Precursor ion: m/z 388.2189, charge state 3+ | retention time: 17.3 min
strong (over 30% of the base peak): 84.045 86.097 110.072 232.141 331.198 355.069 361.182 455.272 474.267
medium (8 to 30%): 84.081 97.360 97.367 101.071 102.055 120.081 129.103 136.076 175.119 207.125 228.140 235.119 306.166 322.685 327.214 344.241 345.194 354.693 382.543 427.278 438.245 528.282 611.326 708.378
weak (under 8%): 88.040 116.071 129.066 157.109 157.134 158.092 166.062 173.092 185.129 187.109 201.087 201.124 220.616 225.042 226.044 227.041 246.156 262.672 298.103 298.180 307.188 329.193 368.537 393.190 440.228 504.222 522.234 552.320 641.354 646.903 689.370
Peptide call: RGLQPHLEGR 99%
Molecular formula: C49H83N19O14; Mass error: -1.6 ppm; Protein match: Formamidopyrimidine-DNA glycosylase (mutM, A1BAN2); Precursor neutral mass: 1161.635 Da; Residues whose order the peaks leave open: R1-L3
Interpreted peaks: 84.05 = imm E-H2O | 86.10 = imm L/I | 101.07 = imm Q | 102.06 = imm E | 110.07 = imm H | 157.11 = y1-H2O | 158.09 = y1-NH3 | 175.12 = y1 | 207.13 = internal PH-CO | 228.14 = b4++ | 232.14 = y2 | 235.12 = internal PH | 306.17 = y5++ | 327.21 = b3 | 345.19 = b6++ | 354.69 = y6++ | 361.18 = y3 | 382.54 = parent-NH3+++ | 427.28 = a4 | 438.25 = b4-NH3 | 455.27 = b4 | 474.27 = y4 | 552.32 = b5 | 611.33 = y5 | 708.38 = y6

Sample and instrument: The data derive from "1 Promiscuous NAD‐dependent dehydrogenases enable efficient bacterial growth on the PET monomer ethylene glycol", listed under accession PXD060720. organism=Paracoccus denitrificans SD1. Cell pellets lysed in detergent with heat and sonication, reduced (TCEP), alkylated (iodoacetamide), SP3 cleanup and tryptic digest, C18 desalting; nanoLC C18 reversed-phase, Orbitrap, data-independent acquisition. Proteins were proteolysed with trypsin. Acquired on Orbitrap Exploris 480 with HCD.